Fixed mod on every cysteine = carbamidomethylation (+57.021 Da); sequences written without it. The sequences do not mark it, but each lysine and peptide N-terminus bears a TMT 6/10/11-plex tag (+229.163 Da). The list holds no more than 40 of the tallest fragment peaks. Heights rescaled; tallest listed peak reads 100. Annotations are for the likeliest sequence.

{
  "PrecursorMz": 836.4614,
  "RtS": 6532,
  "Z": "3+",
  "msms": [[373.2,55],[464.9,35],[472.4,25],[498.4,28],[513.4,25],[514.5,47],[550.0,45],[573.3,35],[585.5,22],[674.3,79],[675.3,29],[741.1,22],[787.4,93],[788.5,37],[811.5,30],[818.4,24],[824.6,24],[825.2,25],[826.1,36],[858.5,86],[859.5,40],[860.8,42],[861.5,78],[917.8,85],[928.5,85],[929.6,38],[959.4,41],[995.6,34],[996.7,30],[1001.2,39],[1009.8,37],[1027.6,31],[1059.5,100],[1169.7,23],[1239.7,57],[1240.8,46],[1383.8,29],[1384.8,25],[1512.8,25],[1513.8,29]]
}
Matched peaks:
  373.2 y3
  472.4 y4
  498.4 y9²⁺
  513.4 b3
  573.3 y5
  585.5 b11²⁺
  674.3 y6
  675.3 y6+i
  741.1 y14²⁺
  787.4 y7
  788.5 y7+i
  826.1 y16²⁺
  858.5 y8
  859.5 y8+i
  860.8 b16²⁺
  917.8 b17²⁺
  928.5 b8
  929.6 b8+i
  995.6 y9
  1027.6 b9
  1169.7 b11
  1239.7 y11
  1240.8 y11+i
  1383.8 b13
  1384.8 b13+i
  1512.8 b14
  1513.8 b14+i
Proposed sequence: LGITEGGAVAAVDEHALTTVPTR (prob. 99%)
PTMs: only the fixed ones
Formula: C106[13C]4H184N29[15N]O36
Monoisotopic mass: 2506.3594 Da
Error: +1.2 ppm
Share of listed intensity explained: 68%
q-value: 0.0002
From protein: TmcB/TmcC TPR repeats domain-containing protein (PAPYR_1365, A0ABQ8UZF1)
Protein positions: 823-845
Measured neutral mass: 2506.362 Da

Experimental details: The sample derives from Paratrimastix pyriformis. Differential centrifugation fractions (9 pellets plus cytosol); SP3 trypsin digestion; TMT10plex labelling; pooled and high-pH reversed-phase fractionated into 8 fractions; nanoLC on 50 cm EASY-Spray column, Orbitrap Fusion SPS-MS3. Conditions of this sample: material: cells; tmt channels: differential centrifugation subcellular fractions (LOPIT). Protein cleavage by trypsin. The peptide ions were fragmented by CID; the mass spectrometer was Orbitrap Fusion. Low-resolution MS/MS; allow 0.5 m/z on fragment masses.